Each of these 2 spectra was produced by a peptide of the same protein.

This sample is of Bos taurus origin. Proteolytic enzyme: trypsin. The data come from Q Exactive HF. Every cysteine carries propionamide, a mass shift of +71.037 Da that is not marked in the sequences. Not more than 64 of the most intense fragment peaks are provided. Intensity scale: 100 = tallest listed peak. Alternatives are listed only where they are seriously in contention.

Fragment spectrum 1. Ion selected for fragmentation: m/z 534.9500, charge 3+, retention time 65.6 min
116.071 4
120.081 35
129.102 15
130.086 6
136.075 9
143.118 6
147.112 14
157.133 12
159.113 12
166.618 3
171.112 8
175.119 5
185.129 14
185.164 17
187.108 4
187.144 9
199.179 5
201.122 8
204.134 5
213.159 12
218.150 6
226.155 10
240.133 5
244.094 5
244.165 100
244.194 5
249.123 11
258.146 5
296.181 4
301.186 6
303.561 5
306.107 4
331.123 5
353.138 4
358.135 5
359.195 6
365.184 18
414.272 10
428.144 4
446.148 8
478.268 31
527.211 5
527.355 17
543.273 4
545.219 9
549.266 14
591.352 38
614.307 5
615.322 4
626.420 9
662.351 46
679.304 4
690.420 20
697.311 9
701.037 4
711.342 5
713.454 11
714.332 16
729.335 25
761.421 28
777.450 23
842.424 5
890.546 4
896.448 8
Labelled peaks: y1 +K 147.112 | y2 +P 244.165 | y3 +D 359.195 | y4 +W(+3.99) 549.266 | y5 +I 662.351 | y6 +V 761.421 | b2 +IA 185.129 | b6 543.273 | b7 +A 614.307 | b8 +D 729.335 | b9 +I 842.424 | y1-18 129.102 | y1-17 130.086 | y2-18 226.155 | b8-18 711.342 | a2 157.133 | internal GSDA 331.123
First choice: IAVGSDADIVIW(+3.99)DPK
Reliability: 0.90
Other candidates: none found

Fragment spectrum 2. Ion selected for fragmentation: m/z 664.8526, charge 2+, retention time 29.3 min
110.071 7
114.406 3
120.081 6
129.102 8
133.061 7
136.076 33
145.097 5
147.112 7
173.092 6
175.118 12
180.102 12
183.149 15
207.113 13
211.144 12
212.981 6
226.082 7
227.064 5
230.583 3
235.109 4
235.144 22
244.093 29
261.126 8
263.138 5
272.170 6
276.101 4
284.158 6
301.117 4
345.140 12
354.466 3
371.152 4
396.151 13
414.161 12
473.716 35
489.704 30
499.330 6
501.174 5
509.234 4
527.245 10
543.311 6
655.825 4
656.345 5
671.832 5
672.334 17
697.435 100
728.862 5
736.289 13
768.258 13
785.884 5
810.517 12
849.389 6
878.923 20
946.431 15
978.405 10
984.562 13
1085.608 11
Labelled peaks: y1 +R 175.118 | y4 +PVK 499.330 | y6 +PT 697.435 | y7 +I 810.517 | y8 +C 984.562 | y9 +T 1085.608 | y9^2 543.311 | b2 +DQ 244.093 | b3 +T 345.140 | b2-18 226.082 | b2-17 227.064 | b4-18 501.174 | precursor-17^2 656.345
First choice: DQTCIPTPVKR
Reliability: 0.99
Other candidates: none found

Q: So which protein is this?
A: Dihydropyrimidinase (DPYS, E1BFN6).

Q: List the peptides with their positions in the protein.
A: IAVGSDADIVIWDPK (432-446), DQTCIPTPVKR (517-527).

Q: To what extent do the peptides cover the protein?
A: 5%, that is 26 of 553 residues.